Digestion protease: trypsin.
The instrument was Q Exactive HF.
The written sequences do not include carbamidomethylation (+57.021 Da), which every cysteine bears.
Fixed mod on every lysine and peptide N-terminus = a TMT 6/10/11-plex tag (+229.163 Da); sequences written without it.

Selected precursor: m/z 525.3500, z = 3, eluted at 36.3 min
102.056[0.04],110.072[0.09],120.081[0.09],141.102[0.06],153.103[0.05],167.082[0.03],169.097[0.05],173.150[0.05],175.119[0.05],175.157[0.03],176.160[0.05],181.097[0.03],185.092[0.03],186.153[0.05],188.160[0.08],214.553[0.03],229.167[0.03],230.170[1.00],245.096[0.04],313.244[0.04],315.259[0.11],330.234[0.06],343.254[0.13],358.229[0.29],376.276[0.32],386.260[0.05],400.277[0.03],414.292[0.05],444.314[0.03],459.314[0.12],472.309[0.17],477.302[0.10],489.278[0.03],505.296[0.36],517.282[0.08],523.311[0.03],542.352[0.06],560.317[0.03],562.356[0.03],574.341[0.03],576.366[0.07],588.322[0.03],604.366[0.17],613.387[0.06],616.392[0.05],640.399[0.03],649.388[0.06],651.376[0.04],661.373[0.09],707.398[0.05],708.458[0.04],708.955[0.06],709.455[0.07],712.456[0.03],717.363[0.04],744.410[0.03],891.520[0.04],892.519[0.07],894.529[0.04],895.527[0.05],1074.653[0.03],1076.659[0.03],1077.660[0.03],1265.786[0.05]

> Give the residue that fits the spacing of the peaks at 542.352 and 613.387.
The interval measures 71.035 and matches alanine (A), residue mass 71.037.

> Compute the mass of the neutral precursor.
The m/z less the proton mass (1.00728), all multiplied by 3, is 1573.028 Da.

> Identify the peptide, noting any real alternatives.
1. IAQAVEKK [99%]

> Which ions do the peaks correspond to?
  376.276 y1 +K
  616.392 y7++
  343.254 b1 +I
  414.292 b2 +A
  542.352 b3 +Q
  613.387 b4 +A
  712.456 b5 +V
  315.259 a1
  102.056 imm(E)
  230.170 whole tag

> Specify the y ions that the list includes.
y1 and y7.

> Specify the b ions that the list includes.
b1, b2, b3, b4 and b5.

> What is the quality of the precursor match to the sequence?
m/z calculated: 525.3463. Resulting error: +7.0 ppm.

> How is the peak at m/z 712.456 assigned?
That's b5 at m/z 712.456, in other words the first 5 residues (IAQAV), charge 1+.